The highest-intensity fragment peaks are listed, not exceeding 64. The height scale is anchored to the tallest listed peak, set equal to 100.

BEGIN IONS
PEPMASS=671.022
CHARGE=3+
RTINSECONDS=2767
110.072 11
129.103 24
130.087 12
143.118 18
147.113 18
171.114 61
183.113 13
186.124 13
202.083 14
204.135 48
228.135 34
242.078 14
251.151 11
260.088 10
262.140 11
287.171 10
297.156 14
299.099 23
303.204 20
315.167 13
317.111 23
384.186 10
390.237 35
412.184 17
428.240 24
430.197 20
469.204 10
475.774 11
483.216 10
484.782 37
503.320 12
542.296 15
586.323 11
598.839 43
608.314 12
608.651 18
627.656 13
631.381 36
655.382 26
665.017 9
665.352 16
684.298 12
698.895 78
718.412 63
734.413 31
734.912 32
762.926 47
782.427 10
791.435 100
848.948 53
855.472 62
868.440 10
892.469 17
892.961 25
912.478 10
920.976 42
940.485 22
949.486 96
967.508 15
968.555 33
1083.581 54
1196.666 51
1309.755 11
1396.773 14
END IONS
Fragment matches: 147.113 [y1+], 204.135 [y2+], 303.204 [y3+], 390.237 [y4+], 503.320 [y5+], 631.381 [y7+], 718.412 [y8+], 855.472 [y9+], 428.240 [y9++], 968.555 [y10+], 484.782 [y10++], 1083.581 [y11+], 542.296 [y11++], 1196.666 [y12+], 598.839 [y12++], 1309.755 [y13+], 655.382 [y13++], 1396.773 [y14+], 698.895 [y14++], 734.413 [y15++], 762.926 [y16++], 791.435 [y17++], 848.948 [y18++], 892.469 [y19++], 920.976 [y20++], 949.486 [y21++], 171.114 [b2+], 228.135 [b3+], 315.167 [b4+], 430.197 [b5+], 129.103 [y1-H2O+], 130.087 [y1-NH3+], 186.124 [y2-H2O+], 475.774 [y10-H2O++], 782.427 [y17-H2O++], 940.485 [y21-H2O++], 297.156 [b4-H2O+], 412.184 [b5-H2O+], 469.204 [b6-H2O+], 684.298 [b9-H2O+], 143.118 [a2+], 287.171 [a4+], 665.017 [prec-H2O+++], 665.352 [prec-NH3+++], 202.083 [GGS internal], 242.078 [GSD-H2O internal], 251.151 [LH internal], 260.088 [GSD internal], 317.111 [GGSD internal], 110.072 [imm. H], 734.912 [y15++ isotope]
Hits:
1) LGGSDGGASILDLHSGALSVGK (confidence 99%)
PTMs: none | Formula: C85H143N25O31 | Calculated mass: 2010.0382 Da | Intensity explained: 89% | Protein: 2-oxoglutarate and iron-dependent oxygenase domain-containing protein 3 (OGFOD3, Q6PK18) | Observed mass: 2010.044 Da | Order not shown by the fragments: G16-A17

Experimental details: The sample was prepared from Homo sapiens. Fragmentation = HCD.